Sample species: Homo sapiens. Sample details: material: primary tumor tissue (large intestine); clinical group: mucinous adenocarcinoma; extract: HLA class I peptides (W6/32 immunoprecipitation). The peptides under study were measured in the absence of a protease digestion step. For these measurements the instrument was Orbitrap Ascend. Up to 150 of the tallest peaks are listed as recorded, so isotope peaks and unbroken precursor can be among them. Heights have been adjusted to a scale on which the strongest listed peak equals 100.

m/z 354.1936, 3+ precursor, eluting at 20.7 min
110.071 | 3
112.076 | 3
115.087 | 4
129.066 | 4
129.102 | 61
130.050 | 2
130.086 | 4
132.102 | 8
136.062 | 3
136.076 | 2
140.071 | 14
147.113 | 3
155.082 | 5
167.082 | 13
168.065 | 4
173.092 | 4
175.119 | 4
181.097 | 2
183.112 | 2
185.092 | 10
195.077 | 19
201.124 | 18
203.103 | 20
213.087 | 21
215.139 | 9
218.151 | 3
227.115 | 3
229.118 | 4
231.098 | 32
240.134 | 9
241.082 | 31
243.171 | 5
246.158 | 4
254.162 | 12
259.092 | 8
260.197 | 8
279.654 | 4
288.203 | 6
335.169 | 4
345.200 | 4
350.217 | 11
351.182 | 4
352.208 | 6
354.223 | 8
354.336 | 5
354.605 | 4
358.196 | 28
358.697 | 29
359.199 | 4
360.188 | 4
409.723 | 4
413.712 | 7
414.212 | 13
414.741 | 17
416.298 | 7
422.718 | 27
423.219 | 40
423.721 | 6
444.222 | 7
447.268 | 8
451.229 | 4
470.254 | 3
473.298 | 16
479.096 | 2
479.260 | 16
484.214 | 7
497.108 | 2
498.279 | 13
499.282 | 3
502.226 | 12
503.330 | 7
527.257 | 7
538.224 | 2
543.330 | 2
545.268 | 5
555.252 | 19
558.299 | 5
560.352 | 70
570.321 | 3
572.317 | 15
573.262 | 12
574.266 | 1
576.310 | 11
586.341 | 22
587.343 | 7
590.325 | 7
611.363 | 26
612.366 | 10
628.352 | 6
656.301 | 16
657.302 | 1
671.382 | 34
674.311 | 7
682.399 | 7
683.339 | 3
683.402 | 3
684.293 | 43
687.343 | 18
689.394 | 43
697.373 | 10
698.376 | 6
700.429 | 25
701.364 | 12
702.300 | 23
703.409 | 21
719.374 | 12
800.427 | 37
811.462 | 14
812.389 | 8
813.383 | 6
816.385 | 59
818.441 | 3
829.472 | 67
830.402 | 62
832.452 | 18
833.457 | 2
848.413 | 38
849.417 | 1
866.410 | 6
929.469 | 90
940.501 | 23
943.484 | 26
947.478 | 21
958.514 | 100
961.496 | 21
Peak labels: 132.102 is y1+ | 215.139 is a2+ | 288.203 is y2+ | 345.200 is y6++ | 409.723 is y7++ | 416.298 is y3+ | 503.330 is y4+ | 543.330 is y5-NH3+ | 560.352 is y5+ | 671.382 is y6-H2O+ | 689.394 is y6+ | 800.427 is y7-H2O+ | 818.441 is y7+ | 929.469 is b8+ | 947.478 is y8+
First choice: IEEEGSKRI, 99%
Mods: none
Share of listed intensity explained: 19%
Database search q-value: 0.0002
From protein: Glycogen phosphorylase, liver form (PYGL, P06737)
Residues: 432-440
Protein's organism: Homo sapiens
Precursor neutral mass: 1059.559 Da
Residues the ladder does not order: none